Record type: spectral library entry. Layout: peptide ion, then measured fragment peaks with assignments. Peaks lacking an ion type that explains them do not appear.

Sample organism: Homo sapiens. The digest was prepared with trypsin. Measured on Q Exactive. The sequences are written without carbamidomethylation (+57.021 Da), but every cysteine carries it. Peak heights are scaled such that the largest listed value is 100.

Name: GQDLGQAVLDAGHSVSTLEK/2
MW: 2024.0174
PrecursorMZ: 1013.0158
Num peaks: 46
147.112 2 y_1
186.087 6 b_2
229.118 2 DL internal
258.143 3 y_2-H2O
276.155 5 y_2
284.087 4 b_3-NH3
299.170 3 LGQ internal
301.114 22 b_3
386.201 4 a_4
389.241 3 y_3
396.187 2 b_4-H2O
397.169 2 b_4-NH3
414.197 7 b_4
471.218 5 b_5
490.289 3 y_4
577.318 13 y_5
581.264 2 b_6-H2O
582.253 5 b_6-NH3
599.276 4 b_6
652.307 3 b_7-H2O
653.290 5 b_7-NH3
670.313 7 b_7
676.392 4 y_6
751.371 3 b_8-H2O
752.360 4 b_8-NH3
763.415 13 y_7
769.381 10 b_8
883.454 3 y_8-NH3
900.474 6 y_8
920.470 4 y_18++
957.499 17 y_9
997.482 4 b_10
1028.535 22 y_10
1143.560 34 y_11
1256.645 59 y_12
1262.610 3 b_13
1337.697 3 y_13-H2O
1355.715 36 y_13
1426.748 28 y_14
1430.698 2 b_15-H2O
1448.707 6 b_15
1537.771 2 y_15-NH3
1554.806 3 y_15
1611.830 34 y_16
1724.920 9 y_17
2025.022 100 precursor
Reliability: very strong

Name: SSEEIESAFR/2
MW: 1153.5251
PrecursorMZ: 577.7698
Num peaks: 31
147.076 10 a_2
157.061 10 b_2-H2O
175.071 10 b_2
175.119 15 y_1
189.086 3 SE-CO internal
199.071 5 SE-H2O internal
215.139 4 EI-CO internal
217.081 5 SE internal
231.097 3 EE-CO internal
241.080 8 EE-H2O internal
243.133 5 EI internal
259.092 11 EE internal
286.103 19 b_3-H2O
304.113 7 b_3
305.160 2 y_2-NH3
322.186 5 y_2
328.112 2 SEE-H2O internal
346.124 6 SEE internal
354.165 4 EEI-H2O internal
372.174 2 EEI internal
393.223 9 y_3
415.143 7 b_4-H2O
433.156 15 b_4
480.256 46 y_4
591.287 9 y_5-H2O
609.298 100 y_5
722.382 79 y_6
833.405 12 y_7-H2O
851.424 65 y_7
962.452 4 y_8-H2O
980.467 34 y_8
Reliability: very strong

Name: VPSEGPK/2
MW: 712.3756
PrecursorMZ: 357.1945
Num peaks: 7
147.113 80 y_1
197.128 77 b_2
226.154 14 y_2-H2O
244.165 88 y_2
301.190 18 y_3
517.262 13 y_5
614.314 100 y_6
Reliability: very strong

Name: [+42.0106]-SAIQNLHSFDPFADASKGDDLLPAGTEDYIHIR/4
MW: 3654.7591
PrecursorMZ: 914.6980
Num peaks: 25
141.102 4 PA-CO internal
169.097 3 PA internal
175.118 4 y_1
226.118 4 PAG internal
286.177 2 a_3
314.170 2 b_3
425.260 6 y_3
538.344 3 y_4
669.352 3 b_6
701.406 6 y_5
816.432 8 y_6
945.478 5 y_7
1022.495 2 b_9-H2O
1023.484 2 b_9-NH3
1046.516 2 y_8
1079.990 10 b_20++
1103.541 29 y_9
1155.538 34 b_10
1174.592 9 y_10
1184.566 2 b_22-NH3++
1242.594 2 y_23-NH3++
1253.619 7 y_11-H2O
1271.634 100 y_11
1656.760 2 b_15
2386.131 8 y_22-H2O
Reliability: very strong

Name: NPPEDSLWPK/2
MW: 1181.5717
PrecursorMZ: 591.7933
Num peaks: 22
147.112 7 y_1
159.091 9 imm. W
173.128 5 SL-CO internal
184.108 17 a_2
195.076 3 b_2-NH3
199.107 4 PE-CO internal
201.123 6 SL internal
212.102 7 b_2
226.154 5 y_2-H2O
227.102 4 PE internal
244.165 30 y_2
342.128 7 PED internal
430.243 9 y_3
542.243 6 PEDSL internal
630.356 4 y_5
728.324 16 PEDSLW internal
745.389 9 y_6
856.423 4 y_7-H2O
874.427 15 y_7
953.473 7 y_8-H2O
971.481 100 y_8
1068.535 45 y_9
Reliability: very strong